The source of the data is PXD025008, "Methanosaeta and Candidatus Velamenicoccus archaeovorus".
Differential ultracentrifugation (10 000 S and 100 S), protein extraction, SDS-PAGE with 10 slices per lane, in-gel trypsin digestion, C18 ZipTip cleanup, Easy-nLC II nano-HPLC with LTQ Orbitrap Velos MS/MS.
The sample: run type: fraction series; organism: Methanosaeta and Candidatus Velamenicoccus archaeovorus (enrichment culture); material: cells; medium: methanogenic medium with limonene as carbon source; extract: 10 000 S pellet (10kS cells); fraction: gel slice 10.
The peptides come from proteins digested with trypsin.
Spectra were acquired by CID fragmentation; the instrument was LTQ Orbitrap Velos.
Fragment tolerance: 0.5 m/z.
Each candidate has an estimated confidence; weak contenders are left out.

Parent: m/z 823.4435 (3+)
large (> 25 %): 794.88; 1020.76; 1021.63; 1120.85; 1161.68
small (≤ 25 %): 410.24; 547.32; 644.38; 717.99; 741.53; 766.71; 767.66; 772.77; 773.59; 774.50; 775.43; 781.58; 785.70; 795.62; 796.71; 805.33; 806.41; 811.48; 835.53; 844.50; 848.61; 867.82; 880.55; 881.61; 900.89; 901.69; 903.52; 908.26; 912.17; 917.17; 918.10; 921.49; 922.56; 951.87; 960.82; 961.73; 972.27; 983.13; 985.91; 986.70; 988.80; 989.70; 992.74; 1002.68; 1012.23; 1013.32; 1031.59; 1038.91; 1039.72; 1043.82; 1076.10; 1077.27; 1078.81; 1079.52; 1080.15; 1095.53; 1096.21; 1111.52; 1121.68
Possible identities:
  VLVADGLLVGEDPTSVQEVTDLAK 99%
Modified residues: none; Intensity explained: 28%; Backbone bonds with an ion: 13 of 23; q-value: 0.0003; Neutral mass: 2467.309 Da; Order taken from the database: V1-V3, G6-L8, E11-D12, P13-S15, Q17-E18, D21-A23
Annotated peaks: [(547.32, "y5"), (644.38, "y12++"), (766.71, "y14++"), (781.58, "b8"), (794.88, "y15++"), (844.50, "y16++"), (880.55, "b9"), (881.61, "b9 isotope"), (903.52, "y8"), (912.17, "b18++"), (985.91, "y19++"), (1002.68, "y9"), (1012.23, "b20++"), (1043.82, "y20++"), (1079.52, "y21++"), (1161.68, "b23++")]